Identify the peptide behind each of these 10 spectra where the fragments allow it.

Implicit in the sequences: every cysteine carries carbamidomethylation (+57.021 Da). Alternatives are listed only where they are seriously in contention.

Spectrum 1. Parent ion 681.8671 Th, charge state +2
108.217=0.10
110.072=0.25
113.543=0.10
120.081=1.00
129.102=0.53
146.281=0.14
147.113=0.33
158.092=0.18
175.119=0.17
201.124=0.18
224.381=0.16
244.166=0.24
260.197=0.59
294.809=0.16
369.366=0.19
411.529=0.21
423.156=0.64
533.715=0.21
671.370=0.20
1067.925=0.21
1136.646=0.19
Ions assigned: none made
Candidate: unassigned

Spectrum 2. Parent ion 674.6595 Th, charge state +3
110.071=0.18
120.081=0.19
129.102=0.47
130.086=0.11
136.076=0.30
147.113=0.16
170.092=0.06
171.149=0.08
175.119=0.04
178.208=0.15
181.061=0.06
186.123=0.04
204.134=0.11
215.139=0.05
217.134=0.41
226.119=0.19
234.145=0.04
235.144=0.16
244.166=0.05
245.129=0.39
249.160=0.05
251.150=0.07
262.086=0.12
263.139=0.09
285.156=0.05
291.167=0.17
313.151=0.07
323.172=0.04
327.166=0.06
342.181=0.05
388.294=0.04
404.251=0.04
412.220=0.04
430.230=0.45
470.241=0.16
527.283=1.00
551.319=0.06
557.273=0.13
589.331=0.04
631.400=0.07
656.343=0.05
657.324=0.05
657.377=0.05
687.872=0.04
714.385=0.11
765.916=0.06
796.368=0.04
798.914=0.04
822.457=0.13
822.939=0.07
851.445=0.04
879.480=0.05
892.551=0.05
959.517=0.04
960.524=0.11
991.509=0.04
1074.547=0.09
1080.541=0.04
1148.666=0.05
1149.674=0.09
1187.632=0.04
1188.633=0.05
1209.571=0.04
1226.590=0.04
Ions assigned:
110.071: imm H
120.081: imm F
129.102: y1-H2O
130.086: y1-NH3
136.076: imm Y
147.113: y1
186.123: y2-H2O
204.134: y2
262.086: b2
291.167: y3
404.251: y4
551.319: y5
714.385: y6
798.914: y13++
851.445: y7
1209.571: y10-NH3
1226.590: y10
Candidate: NM(+15.99)YKEIFNNHYFISGK via the M+1 peak (prob. 99%)

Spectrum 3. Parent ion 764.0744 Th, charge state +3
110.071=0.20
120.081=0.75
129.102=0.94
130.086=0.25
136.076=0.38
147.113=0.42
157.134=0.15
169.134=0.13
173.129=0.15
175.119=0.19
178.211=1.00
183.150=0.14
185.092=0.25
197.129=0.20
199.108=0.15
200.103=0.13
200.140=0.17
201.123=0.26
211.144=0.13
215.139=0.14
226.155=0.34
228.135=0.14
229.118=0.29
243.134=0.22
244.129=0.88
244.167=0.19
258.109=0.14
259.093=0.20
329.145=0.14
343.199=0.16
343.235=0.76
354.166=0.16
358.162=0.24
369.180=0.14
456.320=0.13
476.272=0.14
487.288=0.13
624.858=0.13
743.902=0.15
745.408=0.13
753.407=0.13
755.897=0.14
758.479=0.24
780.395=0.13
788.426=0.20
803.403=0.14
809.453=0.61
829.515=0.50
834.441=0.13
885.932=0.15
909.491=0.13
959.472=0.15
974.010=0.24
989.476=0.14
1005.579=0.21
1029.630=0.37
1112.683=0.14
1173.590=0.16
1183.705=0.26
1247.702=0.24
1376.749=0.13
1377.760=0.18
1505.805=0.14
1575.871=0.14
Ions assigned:
129.102: y1-H2O
130.086: y1-NH3
147.113: y1
244.129: b3
329.145: int AQE
343.199: b4
343.235: y3
358.162: int VEE
456.320: y4
743.902: y14-H2O++
758.479: y7
788.426: y15++
829.515: y8
909.491: y17++
1029.630: y10
1112.683: y11-CH4SO
1183.705: y12-CH4SO
1247.702: y12
1376.749: y13
1377.760: y13 iso1
Candidate: SGVVEELAQEAM(+15.99)SLASSKLPVK via the M+1 peak (prob. 99%)

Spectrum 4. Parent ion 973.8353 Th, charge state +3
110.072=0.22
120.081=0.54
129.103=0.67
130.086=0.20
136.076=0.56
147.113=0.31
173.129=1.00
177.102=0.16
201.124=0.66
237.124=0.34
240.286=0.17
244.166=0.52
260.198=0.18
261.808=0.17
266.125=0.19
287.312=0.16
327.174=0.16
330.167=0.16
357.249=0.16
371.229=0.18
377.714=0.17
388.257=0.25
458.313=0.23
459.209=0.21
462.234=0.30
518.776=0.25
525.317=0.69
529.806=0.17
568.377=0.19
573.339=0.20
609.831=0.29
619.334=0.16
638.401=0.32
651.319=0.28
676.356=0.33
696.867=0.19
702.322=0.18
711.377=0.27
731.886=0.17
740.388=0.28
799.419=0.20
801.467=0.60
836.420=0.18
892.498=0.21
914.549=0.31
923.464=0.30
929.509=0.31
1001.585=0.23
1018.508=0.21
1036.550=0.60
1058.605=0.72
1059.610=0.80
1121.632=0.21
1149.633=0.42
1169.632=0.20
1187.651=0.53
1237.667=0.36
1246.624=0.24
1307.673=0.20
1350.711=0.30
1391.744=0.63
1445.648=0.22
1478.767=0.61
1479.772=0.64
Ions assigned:
110.072: imm H
120.081: imm F
129.103: y1-H2O
130.086: y1-NH3
136.076: imm Y
147.113: y1
260.198: y2
371.229: y3-NH3
388.257: y3
525.317: y4
529.806: y9++
638.401: y5
731.886: y13++
801.467: y6
914.549: y7
1001.585: y8
1058.605: y9
1059.610: y9 iso1
1169.632: y10-H2O
1187.651: y10
1391.744: y12
Candidate: (+42.01)-SLEEPM(+15.99)RQIISNAGFEGSIYIHQIK via the M+1 peak (prob. 85%)

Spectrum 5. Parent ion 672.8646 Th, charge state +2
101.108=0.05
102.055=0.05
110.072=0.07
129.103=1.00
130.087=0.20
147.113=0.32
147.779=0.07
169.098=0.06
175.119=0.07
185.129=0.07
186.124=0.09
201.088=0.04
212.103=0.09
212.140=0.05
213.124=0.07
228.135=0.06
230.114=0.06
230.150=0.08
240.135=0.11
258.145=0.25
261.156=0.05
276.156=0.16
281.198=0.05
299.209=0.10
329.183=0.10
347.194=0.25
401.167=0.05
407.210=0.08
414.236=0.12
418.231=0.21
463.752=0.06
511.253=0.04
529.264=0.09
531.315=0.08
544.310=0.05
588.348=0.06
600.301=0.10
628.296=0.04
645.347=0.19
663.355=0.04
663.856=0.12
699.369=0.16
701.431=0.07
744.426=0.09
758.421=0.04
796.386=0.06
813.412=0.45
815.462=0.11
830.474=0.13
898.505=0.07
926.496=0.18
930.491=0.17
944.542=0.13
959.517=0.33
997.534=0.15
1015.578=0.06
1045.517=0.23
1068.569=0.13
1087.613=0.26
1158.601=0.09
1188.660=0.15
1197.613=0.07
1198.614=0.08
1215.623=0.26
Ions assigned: none made
Candidate: no confident match

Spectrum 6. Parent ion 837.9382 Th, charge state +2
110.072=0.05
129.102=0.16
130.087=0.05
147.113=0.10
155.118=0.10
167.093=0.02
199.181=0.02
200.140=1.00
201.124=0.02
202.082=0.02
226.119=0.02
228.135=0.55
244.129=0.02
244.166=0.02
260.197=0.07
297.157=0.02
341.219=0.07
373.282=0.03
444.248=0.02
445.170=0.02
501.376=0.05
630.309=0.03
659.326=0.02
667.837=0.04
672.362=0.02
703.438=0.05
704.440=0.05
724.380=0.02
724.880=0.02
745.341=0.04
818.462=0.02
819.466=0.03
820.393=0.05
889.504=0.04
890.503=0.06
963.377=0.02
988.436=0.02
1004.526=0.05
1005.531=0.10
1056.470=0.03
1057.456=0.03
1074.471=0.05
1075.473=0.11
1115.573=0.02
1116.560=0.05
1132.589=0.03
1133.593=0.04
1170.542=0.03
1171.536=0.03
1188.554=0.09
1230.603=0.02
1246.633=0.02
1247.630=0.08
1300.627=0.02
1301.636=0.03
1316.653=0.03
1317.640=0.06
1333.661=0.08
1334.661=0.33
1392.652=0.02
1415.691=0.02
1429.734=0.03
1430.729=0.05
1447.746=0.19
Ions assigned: none made
Candidate: not identified

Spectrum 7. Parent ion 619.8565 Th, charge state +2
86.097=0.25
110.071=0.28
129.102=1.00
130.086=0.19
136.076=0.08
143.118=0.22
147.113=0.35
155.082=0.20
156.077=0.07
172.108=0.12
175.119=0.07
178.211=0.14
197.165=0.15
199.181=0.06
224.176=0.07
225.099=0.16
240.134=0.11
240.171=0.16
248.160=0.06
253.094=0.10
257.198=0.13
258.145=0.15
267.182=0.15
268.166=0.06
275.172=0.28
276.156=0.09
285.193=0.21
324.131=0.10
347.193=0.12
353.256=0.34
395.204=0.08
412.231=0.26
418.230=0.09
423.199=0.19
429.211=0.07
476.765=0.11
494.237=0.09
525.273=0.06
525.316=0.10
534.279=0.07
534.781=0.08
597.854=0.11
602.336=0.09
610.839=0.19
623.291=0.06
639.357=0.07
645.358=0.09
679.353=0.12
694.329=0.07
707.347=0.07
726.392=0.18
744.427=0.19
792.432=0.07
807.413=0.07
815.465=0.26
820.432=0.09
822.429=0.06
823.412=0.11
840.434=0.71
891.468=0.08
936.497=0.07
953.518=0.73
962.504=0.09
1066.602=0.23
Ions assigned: none made
Candidate: not identified

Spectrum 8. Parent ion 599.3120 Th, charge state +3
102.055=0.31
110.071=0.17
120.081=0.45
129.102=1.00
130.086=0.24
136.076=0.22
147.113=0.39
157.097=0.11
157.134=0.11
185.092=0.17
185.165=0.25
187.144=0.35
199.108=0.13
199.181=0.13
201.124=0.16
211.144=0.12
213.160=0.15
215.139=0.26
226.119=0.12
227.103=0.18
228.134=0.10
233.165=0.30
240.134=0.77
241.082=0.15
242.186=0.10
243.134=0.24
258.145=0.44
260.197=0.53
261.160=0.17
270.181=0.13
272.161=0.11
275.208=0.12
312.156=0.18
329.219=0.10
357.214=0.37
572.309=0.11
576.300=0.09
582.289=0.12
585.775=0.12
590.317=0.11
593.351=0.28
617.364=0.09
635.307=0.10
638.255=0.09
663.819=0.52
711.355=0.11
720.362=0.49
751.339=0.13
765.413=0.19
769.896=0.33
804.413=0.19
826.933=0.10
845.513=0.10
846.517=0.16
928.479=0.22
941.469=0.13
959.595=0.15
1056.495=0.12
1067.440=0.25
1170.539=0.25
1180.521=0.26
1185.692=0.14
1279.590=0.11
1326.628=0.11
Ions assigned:
110.071: imm H
129.102: y1-H2O
130.086: y1-NH3
147.113: y1
242.186: y2-H2O
260.197: y2
270.181: int VLG
357.214: y3-H2O
576.300: y5
585.775: y10++
635.307: y11++
663.819: y12++
711.355: y13-H2O++
720.362: y13++
769.896: y14++
804.413: y7
941.469: y8
1056.495: y9
1170.539: y10
1326.628: y12
Candidate: (+42.01)-TIVLGVNDHDINSDLK via the M+1 peak (prob. 99%)

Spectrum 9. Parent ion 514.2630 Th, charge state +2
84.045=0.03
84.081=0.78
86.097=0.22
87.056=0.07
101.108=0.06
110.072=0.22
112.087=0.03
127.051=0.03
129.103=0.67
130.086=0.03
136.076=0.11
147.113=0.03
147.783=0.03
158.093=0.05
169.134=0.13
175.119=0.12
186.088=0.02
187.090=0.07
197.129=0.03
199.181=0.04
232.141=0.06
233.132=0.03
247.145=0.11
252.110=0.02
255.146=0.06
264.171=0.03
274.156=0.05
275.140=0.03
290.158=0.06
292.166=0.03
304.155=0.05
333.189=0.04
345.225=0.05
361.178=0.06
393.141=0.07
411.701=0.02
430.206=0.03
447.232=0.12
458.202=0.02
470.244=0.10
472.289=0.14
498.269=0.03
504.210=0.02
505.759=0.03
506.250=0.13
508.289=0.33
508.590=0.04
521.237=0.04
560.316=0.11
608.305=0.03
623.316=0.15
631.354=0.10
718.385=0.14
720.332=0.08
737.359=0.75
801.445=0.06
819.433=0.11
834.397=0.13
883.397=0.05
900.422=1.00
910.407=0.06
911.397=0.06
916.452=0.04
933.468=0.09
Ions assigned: none made
Candidate: no peptide assigned

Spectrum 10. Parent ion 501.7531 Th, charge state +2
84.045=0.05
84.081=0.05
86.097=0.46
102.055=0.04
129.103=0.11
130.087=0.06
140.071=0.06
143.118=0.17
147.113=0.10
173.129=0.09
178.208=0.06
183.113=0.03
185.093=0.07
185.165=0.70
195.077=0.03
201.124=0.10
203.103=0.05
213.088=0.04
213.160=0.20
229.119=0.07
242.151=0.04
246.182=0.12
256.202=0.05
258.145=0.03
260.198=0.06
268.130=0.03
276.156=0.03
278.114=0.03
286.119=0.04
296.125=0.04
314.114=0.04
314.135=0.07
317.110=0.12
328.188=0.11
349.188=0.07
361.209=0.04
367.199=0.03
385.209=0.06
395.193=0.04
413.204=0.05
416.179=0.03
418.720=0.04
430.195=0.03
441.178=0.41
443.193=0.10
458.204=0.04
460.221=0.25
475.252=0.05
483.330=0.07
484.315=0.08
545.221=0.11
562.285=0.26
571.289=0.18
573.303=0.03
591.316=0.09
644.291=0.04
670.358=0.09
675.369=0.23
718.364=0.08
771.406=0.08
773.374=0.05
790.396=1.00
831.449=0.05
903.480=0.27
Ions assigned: none made
Candidate: no peptide assigned

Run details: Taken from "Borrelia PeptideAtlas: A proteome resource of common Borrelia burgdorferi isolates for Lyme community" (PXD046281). The sample comes from Borreliella burgdorferi.